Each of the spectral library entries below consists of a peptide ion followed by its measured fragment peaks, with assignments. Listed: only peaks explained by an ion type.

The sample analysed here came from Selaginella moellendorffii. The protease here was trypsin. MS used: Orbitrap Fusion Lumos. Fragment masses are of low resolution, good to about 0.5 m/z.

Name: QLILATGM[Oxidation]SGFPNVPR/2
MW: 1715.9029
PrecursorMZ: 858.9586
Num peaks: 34
272.31 8 y2
582.53 100 y5
583.50 15 y5 isotope
729.78 23 y6 or y14-H2O^2
738.80 47 y14^2
786.66 11 y7
844.74 11 b8
845.87 5 b8 isotope
850.26 38 parent-H2O^2
873.71 12 y8
874.71 5 y8 isotope
913.80 4 b9-H2O
931.83 5 b9
970.68 5 b10-H2O
988.79 9 b10
1020.76 7 y9
1077.80 25 y10
1078.74 9 y10 isotope
1117.87 27 b11-H2O
1135.83 64 b11
1136.85 19 b11 isotope
1178.82 33 y11
1179.84 12 y11 isotope
1249.86 24 y12
1250.86 8 y12 isotope
1346.91 5 b13
1363.00 17 y13
1363.98 8 y13 isotope
1428.05 11 b14-H2O
1429.00 14 b14-NH3
1429.95 7 b14-NH3 isotope
1446.04 39 b14
1446.99 14 b14 isotope
1476.12 5 y14
How sure: very high

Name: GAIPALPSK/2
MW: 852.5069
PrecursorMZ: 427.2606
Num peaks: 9
242.16 19 b3
306.92 26 y6^2
363.50 10 y7^2
418.62 8 parent-H2O^2
523.50 2 b6
612.57 100 y6
613.51 38 y6 isotope
689.54 6 b8-H2O
690.53 2 b8-H2O isotope
How sure: high

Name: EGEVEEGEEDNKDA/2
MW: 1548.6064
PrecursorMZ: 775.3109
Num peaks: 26
397.29 14 b4-H2O
447.45 9 y4
526.28 24 b5-H2O
544.44 10 b5
562.46 17 y5
655.38 20 b6-H2O
673.43 20 b6
674.57 7 b6 isotope
691.45 20 y6
731.01 100 b13^2
766.11 32 parent-H2O^2
820.45 12 y7
841.50 16 b8-H2O
859.49 24 b8
860.59 11 b8 isotope
877.54 49 y8
878.65 25 y8 isotope
970.61 10 b9-H2O
988.57 22 b9
1006.61 50 y9
1007.72 15 y9 isotope
1103.66 14 b10
1135.75 50 y10
1136.77 16 y10 isotope
1217.70 12 b11
1328.79 7 b12-NH3
How sure: very high